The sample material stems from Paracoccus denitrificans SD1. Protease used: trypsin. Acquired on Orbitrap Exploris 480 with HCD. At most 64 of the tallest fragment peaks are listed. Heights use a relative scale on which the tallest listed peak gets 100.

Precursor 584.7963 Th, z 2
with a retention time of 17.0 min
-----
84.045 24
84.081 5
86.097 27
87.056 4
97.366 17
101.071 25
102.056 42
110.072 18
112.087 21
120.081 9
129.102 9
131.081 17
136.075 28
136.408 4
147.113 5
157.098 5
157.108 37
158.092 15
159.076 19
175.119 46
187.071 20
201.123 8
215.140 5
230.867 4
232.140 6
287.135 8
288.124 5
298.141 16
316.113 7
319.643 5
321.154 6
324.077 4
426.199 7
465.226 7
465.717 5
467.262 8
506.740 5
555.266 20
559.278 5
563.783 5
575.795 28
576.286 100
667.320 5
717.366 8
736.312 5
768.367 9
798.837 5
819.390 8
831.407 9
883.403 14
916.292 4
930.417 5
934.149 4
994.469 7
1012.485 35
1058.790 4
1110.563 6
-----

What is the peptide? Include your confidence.
* RPFTSGANYR (0.99)

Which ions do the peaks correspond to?
- 87.056: immonium N
- 112.087: immonium R-17
- 120.081: immonium F
- 136.075: immonium Y
- 157.108: y1-18
- 158.092: y1-17
- 175.119: y1
- 321.154: y2-17
- 506.740: y9(2+)
- 575.795: precursor-18(2+)
- 576.286: precursor-17(2+)
- 667.320: y6
- 717.366: b7
- 768.367: y7
- 831.407: b8
- 994.469: b9
- 1012.485: y9

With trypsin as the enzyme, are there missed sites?
Missed cleavages: none.

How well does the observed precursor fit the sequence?
The m/z calculates to 584.7965, so the error is -0.4 ppm.